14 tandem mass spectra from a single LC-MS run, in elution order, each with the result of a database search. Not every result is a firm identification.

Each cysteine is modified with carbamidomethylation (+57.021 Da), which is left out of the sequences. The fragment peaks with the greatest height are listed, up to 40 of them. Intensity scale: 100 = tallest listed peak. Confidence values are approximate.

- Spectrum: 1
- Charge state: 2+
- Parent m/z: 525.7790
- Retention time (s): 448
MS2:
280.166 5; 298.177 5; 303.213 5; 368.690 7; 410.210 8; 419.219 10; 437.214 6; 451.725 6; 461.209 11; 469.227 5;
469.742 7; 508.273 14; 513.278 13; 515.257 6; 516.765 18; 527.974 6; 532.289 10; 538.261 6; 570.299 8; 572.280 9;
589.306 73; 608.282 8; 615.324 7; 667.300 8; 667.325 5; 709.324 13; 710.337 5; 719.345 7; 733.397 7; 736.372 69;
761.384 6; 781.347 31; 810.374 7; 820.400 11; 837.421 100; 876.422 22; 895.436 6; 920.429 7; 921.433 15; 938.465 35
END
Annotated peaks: no assignments
Candidate: not identified

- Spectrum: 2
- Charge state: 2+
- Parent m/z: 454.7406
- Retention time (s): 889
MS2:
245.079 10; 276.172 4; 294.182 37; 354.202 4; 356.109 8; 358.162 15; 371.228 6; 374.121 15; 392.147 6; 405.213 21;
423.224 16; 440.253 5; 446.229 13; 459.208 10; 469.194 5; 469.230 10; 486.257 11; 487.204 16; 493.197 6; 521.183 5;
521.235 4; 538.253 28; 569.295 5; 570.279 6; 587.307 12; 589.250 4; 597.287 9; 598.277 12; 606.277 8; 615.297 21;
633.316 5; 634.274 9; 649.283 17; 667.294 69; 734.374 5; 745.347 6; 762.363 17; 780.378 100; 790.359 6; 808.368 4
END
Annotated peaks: 245.079 -> internal ED | 276.172 -> y2-H2O+ | 294.182 -> y2+ | 354.202 -> b3-NH3+ | 356.109 -> internal EDE-H2O | 358.162 -> internal LED | 371.228 -> b3+ | 374.121 -> internal EDE | 392.147 -> internal DEF | 405.213 -> y3-H2O+ | 423.224 -> y3+ | 446.229 -> precursor-NH3++ | 469.230 -> b4-NH3+ | 486.257 -> b4+ | 487.204 -> internal LEDE | 538.253 -> y4+ | 587.307 -> a5+ | 597.287 -> b5-H2O+ | 598.277 -> b5-NH3+ | 615.297 -> b5+ | 649.283 -> y5-H2O+ | 667.294 -> y5+ | 734.374 -> a6+ | 745.347 -> b6-NH3+ | 762.363 -> b6+ | 780.378 -> y6+
Candidate: KLEDEFK - 90%; or KIEDEFK - 10%
The I/L forms fit the peaks equally well.
Elemental formula: C41H65N9O14 | Calculated mass: 907.4651 Da | Explained intensity: 85% | Cleavages seen: 6 of 6

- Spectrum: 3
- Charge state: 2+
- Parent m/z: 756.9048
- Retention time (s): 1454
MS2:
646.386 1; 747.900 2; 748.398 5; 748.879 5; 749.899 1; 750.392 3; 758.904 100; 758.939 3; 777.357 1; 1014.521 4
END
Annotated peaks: 747.900 -> precursor-H2O++ | 748.398 -> precursor-NH3++ | 1014.521 -> y9+
Candidate: QKELPVEEQGSLR - 60%

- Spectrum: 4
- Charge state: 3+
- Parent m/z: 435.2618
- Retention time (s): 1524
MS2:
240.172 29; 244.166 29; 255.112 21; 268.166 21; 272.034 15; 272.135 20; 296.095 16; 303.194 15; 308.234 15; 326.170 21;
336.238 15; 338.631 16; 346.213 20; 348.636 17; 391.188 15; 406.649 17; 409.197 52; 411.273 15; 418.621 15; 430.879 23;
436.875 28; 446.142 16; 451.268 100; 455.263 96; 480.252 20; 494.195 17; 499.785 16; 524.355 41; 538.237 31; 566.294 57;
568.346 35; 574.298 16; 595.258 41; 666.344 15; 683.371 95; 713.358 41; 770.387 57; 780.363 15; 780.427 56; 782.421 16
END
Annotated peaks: 240.172 -> b2-NH3+ | 244.166 -> y2+ | 268.166 -> internal PGL | 326.170 -> internal LPD | 336.238 -> b3-H2O+ | 411.273 -> b4+ | 455.263 -> y4+ | 524.355 -> b5+ | 568.346 -> y5+ | 666.344 -> y6-NH3+ | 683.371 -> y6+ | 780.427 -> y7+
Candidate: KKPGLPDLPNPK - 95%
Elemental formula: C60H102N16O16 | Calculated mass: 1302.7660 Da | Explained intensity: 38% | Cleavages seen: 6 of 11

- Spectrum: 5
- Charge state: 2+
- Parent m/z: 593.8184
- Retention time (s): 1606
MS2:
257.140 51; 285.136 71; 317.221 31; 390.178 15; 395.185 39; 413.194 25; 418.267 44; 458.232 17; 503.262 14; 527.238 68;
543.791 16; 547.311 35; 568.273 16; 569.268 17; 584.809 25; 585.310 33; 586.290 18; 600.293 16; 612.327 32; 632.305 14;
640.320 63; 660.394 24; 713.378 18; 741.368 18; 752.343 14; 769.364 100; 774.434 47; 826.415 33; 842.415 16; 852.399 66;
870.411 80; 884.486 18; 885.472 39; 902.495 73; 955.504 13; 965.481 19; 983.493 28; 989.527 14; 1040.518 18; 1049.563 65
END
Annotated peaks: 317.221 -> y3+ | 390.178 -> internal QNF | 418.267 -> y4+ | 503.262 -> internal LQNF | 547.311 -> y5+ | 584.809 -> precursor-H2O++ | 585.310 -> precursor-NH3++ | 612.327 -> a5+ | 640.320 -> b5+ | 741.368 -> a6+ | 752.343 -> b6-NH3+ | 769.364 -> b6+ | 842.415 -> a7+ | 852.399 -> b7-H2O+ | 870.411 -> b7+ | 955.504 -> a8+ | 965.481 -> b8-H2O+ | 983.493 -> b8+ | 1040.518 -> b9+ | 1049.563 -> y9+
Candidate: HLQNFETLGK - 85%
Elemental formula: C53H83N15O16 | Calculated mass: 1185.6142 Da | Explained intensity: 53% | Cleavages seen: 6 of 9

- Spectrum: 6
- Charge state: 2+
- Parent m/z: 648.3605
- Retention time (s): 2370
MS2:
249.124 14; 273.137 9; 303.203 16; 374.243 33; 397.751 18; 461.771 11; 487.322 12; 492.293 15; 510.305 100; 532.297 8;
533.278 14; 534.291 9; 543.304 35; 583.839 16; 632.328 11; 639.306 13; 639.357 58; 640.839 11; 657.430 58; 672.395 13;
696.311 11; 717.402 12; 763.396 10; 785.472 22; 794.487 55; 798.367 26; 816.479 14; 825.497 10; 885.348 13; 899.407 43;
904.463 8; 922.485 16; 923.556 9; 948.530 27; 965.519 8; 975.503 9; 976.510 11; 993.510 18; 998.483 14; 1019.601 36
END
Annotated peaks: 249.124 -> a2+ | 374.243 -> y3+ | 487.322 -> y4+ | 510.305 -> y8++ | 532.297 -> b4+ | 639.357 -> precursor-H2O++ | 904.463 -> b7-H2O+ | 922.485 -> b7+ | 1019.601 -> y8+
Candidate: FERVNYLINK - 30%

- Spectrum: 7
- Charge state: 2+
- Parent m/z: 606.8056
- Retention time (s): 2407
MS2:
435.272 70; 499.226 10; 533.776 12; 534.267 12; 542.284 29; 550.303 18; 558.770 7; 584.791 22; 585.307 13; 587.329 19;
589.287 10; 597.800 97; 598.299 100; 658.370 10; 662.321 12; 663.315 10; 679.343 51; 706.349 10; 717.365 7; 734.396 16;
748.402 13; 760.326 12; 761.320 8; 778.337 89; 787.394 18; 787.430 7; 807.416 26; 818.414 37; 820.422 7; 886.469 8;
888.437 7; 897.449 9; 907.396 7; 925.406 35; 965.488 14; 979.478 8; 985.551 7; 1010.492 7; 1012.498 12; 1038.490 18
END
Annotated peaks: no assignments
Candidate: unidentified

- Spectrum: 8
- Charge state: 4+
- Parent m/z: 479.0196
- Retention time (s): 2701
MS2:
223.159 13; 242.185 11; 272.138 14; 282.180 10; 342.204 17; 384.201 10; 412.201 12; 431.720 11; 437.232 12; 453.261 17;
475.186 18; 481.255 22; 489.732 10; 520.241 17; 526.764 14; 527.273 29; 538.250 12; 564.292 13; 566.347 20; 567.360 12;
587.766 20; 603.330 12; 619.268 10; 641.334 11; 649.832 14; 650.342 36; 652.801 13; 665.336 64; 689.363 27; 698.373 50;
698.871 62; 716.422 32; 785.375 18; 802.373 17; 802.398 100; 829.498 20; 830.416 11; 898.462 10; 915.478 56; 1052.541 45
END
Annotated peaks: 272.138 -> y2-NH3+ | 384.201 -> internal FVH | 481.255 -> internal PFVH | 526.764 -> y8++ | 564.292 -> y4+ | 641.334 -> y10-NH3++ | 649.832 -> y10++ | 665.336 -> y5+ | 689.363 -> y11-H2O++ | 698.373 -> y11++ | 698.871 -> y11++ 13C | 785.375 -> y6-NH3+ | 802.398 -> y6+ | 898.462 -> y7-NH3+ | 915.478 -> y7+ | 1052.541 -> y8+
Candidate: ILYKPFVHLHTQFNR - 99%
Elemental formula: C92H137N25O20 | Calculated mass: 1912.0472 Da | Explained intensity: 57% | Cleavages seen: 7 of 14

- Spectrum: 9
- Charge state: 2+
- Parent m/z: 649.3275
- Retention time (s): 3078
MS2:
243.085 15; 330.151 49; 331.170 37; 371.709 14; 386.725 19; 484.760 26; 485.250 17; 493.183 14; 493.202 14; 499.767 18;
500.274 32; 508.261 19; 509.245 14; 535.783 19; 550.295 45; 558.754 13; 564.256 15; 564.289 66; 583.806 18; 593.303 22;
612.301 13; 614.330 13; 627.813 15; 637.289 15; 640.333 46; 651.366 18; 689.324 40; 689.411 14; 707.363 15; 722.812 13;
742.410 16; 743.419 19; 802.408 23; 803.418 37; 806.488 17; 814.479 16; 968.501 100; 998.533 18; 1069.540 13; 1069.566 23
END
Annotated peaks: 330.151 -> b3+ | 371.709 -> y6++ | 484.760 -> y8++ | 583.806 -> y10++ | 640.333 -> precursor-H2O++ | 742.410 -> y6+ | 968.501 -> y8+ | 1069.540 -> y9+
Candidate: MPTPEPDILER - 55%

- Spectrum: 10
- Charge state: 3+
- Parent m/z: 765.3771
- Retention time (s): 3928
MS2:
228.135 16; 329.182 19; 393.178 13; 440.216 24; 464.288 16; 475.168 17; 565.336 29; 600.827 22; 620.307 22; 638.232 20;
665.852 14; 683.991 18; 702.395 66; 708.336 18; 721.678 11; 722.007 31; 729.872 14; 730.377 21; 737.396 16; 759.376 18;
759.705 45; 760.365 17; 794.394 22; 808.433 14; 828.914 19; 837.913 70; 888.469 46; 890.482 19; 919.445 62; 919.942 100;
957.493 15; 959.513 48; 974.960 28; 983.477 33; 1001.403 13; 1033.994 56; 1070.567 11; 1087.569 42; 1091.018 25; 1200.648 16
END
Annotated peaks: 228.135 -> b2+ | 329.182 -> b3+ | 393.178 -> internal TQY | 440.216 -> b4-NH3+ | 464.288 -> y4+ | 620.307 -> b5+ | 759.376 -> precursor-H2O+++ | 759.705 -> precursor-NH3+++ | 828.914 -> y14-H2O++ | 837.913 -> y14++ | 919.445 -> y15++ | 919.942 -> y15++ 13C | 974.960 -> y16-NH3++ | 983.477 -> y16++ | 1033.994 -> y17++ | 1091.018 -> y18++
Candidate: LNTQYTEEEIQAWHSGFLK - 90%
Elemental formula: C104H152N26O33 | Calculated mass: 2293.1015 Da | Explained intensity: 50% | Cleavages seen: 6 of 18

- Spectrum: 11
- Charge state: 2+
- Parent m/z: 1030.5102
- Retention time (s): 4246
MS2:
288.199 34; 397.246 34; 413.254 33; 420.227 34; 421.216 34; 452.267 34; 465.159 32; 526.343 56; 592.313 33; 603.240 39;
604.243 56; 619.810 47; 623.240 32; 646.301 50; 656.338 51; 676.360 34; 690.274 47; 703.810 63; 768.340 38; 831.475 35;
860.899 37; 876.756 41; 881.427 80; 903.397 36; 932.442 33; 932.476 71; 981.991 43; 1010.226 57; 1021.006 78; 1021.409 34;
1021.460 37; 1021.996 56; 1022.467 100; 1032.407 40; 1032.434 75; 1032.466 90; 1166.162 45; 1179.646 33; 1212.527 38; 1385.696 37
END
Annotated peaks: no assignments
Candidate: no peptide assigned

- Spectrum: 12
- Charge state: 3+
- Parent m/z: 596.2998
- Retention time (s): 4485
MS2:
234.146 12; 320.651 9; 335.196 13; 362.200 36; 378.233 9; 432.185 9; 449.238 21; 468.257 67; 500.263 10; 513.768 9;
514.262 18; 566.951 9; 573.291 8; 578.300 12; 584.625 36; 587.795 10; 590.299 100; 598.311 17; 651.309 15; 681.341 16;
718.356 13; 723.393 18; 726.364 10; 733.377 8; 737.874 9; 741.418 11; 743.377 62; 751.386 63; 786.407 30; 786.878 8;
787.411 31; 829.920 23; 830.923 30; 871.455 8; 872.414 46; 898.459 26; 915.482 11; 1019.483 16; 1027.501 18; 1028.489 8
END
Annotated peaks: no assignments
Candidate: unknown

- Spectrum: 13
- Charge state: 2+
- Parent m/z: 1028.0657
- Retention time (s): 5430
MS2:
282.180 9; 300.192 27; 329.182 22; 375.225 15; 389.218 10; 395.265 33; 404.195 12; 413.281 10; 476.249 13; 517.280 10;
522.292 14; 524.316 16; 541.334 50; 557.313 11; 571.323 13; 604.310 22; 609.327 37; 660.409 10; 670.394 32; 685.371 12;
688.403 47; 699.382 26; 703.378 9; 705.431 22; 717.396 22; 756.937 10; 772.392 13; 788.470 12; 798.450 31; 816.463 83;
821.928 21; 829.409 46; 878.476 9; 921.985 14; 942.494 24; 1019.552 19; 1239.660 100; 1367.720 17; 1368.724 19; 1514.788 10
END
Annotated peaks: no assignments
Candidate: unidentified

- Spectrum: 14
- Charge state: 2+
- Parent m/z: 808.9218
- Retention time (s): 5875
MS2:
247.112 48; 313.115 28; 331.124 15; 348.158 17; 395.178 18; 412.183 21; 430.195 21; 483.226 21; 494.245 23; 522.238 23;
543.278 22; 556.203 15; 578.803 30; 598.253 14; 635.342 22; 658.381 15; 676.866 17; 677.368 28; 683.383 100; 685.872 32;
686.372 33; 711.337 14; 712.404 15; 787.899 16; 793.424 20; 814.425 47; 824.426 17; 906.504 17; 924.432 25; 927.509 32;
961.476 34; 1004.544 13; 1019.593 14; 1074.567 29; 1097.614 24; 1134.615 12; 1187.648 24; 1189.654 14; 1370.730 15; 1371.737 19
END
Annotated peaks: 313.115 -> b3-H2O+ | 331.124 -> b3+ | 412.183 -> b4-H2O+ | 430.195 -> b4+ | 543.278 -> b5+ | 635.342 -> y11-NH3++ | 961.476 -> y8+ | 1074.567 -> y9+ | 1187.648 -> y10+
Candidate: NESVIIDESLDVKR - 45%

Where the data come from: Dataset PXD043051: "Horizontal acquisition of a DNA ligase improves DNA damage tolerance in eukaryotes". This one is from Adineta vaga. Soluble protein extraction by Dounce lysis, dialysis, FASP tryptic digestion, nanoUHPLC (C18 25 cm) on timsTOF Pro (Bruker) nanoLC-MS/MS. Sample conditions: material: whole animal soluble protein extract. The enzyme used for digestion was trypsin. Measured on timsTOF Pro.